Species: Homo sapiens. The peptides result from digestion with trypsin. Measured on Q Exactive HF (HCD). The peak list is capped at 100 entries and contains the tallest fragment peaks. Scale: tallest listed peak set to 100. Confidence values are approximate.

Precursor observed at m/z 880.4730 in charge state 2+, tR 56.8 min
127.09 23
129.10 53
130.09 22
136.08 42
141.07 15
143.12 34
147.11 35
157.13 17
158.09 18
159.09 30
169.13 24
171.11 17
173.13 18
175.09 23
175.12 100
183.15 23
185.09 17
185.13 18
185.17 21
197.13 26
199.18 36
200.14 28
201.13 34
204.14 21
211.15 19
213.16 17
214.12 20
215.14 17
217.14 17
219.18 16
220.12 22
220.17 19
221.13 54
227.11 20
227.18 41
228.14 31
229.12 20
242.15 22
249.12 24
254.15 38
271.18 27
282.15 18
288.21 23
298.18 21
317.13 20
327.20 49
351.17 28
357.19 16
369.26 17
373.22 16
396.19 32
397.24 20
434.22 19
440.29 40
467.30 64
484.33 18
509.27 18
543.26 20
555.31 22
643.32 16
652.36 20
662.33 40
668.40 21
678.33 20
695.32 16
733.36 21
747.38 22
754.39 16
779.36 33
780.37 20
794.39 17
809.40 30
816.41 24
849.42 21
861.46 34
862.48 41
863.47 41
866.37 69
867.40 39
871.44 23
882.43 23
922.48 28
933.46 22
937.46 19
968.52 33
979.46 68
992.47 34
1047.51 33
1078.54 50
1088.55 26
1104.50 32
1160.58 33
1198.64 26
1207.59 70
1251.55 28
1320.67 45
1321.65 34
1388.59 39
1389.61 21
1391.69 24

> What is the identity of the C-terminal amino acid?
Arginine, i.e. R.

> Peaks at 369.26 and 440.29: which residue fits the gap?
gap=71.03; residue=alanine (A); residue mass=71.04

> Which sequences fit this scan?
ILAAAIEVLSTEDC(cam)VR, 99%

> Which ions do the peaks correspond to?
158.09: y1-NH3
175.12: y1
199.18: a2
227.18: b2
369.26: b4
434.22: y3
440.29: b5
866.37: y7
871.44: p-H2O 2+
979.46: y8
1078.54: y9
1207.59: y10
1320.67: y11
1391.69: y12

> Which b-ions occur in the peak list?
b2, b4 and b5.

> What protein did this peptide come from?
Probable proline--tRNA ligase, mitochondrial (PARS2, Q7L3T8), residues 347 to 362.

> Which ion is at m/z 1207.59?
Peak m/z 1207.59 -> y10: the last 10 residues (EVLSTEDCVR), charge 1+.